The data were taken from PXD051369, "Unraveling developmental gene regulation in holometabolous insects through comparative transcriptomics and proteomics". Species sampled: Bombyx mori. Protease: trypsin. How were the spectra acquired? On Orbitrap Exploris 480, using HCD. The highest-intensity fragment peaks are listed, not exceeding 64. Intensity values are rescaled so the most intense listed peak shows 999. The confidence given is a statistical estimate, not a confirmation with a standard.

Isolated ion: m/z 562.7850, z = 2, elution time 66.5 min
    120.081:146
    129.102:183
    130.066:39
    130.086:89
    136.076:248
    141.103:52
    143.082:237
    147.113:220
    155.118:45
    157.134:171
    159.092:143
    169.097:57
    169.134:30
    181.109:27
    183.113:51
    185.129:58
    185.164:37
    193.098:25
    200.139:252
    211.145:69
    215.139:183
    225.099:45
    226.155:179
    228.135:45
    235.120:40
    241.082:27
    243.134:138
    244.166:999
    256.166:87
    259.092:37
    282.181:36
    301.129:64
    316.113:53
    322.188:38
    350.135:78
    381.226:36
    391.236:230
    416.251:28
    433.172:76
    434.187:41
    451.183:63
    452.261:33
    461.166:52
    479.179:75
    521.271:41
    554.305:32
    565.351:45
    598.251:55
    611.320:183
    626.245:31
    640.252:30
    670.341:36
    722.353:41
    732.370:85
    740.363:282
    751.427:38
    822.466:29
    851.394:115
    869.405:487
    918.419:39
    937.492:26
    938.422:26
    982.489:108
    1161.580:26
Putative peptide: AAIEEGYFPK (0.99)
Chemical formula: C53H77N11O16
Calculated monoisotopic mass: 1123.5550 Da
Mass error: +0.4 ppm
Share of listed intensity explained: 70%
Cleavages seen: 7 of 9
Measured neutral mass: 1123.555 Da
Assignments:
120.08 imm F
129.10 y1-18
130.09 y1-17
136.08 imm Y
143.08 b2
147.11 y1
157.13 internal AI-28
185.13 internal AI
215.14 internal IE-28
226.16 y2-18
241.08 internal EE-18
243.13 internal IE
244.17 y2
256.17 b3
259.09 internal EE
316.11 internal EEG
350.14 internal EGY
391.24 y3
479.18 internal EEGY
611.32 y5
722.35 y6-18
740.36 y6
851.39 y7-18
869.41 y7
982.49 y8